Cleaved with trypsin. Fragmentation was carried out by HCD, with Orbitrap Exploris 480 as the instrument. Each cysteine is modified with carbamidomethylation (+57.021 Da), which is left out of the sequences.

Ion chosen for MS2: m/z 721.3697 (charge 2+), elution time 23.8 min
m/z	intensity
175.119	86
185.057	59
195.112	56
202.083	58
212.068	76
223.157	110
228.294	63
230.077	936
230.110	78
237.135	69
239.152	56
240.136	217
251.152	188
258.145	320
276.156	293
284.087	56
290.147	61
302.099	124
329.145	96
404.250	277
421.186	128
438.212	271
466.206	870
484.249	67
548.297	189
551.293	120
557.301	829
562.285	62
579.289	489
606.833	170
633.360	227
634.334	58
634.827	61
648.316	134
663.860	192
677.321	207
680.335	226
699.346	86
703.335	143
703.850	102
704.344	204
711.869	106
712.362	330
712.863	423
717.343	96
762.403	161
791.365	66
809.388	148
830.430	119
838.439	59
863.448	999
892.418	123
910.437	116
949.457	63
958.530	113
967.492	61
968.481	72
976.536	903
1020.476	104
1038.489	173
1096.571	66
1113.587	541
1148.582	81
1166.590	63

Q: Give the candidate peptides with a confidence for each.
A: DNVHLTETQKEK
Confidence: almost certain, 99%
Other candidates: nothing close

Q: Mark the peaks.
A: a2 = 202.083; b2-H2O = 212.068; internal HL-CO = 223.157; b2 = 230.077; internal VH = 237.135; internal HL = 251.152; y2-H2O = 258.145; y2 = 276.156; b3 = 329.145; y3 = 404.250; a4 = 438.212; b4 = 466.206; y9-H2O^2+ = 548.297; a5 = 551.293; y9^2+ = 557.301; b5 = 579.289; y10^2+ = 606.833; y5 = 633.360; b11^2+ = 648.316; y11^2+ = 663.860; b6 = 680.335; parent-H2O^2+ = 712.362; parent-NH3^2+ = 712.863; y6 = 762.403; b7-H2O = 791.365; b7 = 809.388; y7 = 863.448; b8-H2O = 892.418; b8 = 910.437; y8-H2O = 958.530; y8 = 976.536; b9-H2O = 1020.476; b9 = 1038.489; y9-NH3 = 1096.571; y9 = 1113.587; b10-H2O = 1148.582; b10 = 1166.590

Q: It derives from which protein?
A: Antennal binding protein (100134928, Q2F5L4), residues 22 to 33; it is shared, with other genes numbering 1.